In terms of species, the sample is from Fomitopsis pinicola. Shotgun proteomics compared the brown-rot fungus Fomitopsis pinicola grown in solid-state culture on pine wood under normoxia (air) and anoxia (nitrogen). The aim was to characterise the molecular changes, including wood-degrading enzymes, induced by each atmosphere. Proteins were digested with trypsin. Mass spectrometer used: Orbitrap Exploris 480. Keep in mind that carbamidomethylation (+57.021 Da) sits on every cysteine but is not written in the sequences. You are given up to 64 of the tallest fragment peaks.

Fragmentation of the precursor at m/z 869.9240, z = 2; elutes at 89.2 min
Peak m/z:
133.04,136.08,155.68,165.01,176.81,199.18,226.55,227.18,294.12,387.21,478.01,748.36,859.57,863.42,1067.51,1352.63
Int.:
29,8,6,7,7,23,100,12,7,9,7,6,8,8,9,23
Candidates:
1) LICPSTGFDIIEDMK (0.90)
Modified residues: only the fixed ones; Precursor error: +1.0 ppm; Intensity explained: 42%; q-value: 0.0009; From protein: Uncharacterized protein (FOMPIDRAFT_63286, S8EGC0); Precursor neutral mass: 1737.833 Da
Identified fragments: 133.04 C(cam) immonium | 1352.63 y12 | 199.18 a2 | 227.18 b2 | 387.21 b3 | 1067.51 y9 | 863.42 y7